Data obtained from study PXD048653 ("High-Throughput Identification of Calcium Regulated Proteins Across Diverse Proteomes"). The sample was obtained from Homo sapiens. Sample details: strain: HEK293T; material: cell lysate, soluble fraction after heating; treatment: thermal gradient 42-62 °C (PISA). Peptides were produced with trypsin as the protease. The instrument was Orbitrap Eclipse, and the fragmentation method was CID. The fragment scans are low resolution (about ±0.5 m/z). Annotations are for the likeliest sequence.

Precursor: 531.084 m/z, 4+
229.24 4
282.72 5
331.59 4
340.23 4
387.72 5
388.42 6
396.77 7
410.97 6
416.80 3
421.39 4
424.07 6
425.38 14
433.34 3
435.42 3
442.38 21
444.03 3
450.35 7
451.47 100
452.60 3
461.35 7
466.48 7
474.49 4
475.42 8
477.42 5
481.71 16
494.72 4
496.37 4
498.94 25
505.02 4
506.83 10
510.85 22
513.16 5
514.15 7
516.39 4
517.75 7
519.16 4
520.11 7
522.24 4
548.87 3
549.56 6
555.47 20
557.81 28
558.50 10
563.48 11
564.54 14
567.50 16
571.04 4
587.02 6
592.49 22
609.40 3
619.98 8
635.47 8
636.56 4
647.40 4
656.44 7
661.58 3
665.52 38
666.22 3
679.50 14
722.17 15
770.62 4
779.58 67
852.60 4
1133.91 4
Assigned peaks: y1 (451.47), y1 isotope (452.60), b6++ (475.42), b8-H2O++ (558.50), y2 (564.54), b8++ (567.50), y8++ (587.02), y3-H2O (661.58), b10++ (665.52), y3 (679.50), b11++ (722.17), b12++ (779.58), b8 (1133.91)
Assignment: TK(+304.21)QSTVLAPVIDLK(+304.21) 0.99
PTMs: a TMTpro tag on K2 and a TMTpro tag on K14
Elemental formula: C84[13C]14H171N19[15N]4O27
Theoretical neutral mass: 2120.3066 Da
Intensity explained: 43%
Bond coverage: 6 of 13
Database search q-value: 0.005
Species: Homo sapiens
Neutral mass: 2120.307 Da
Residues whose order the peaks leave open: T1-V6, L7-A8, P9-V10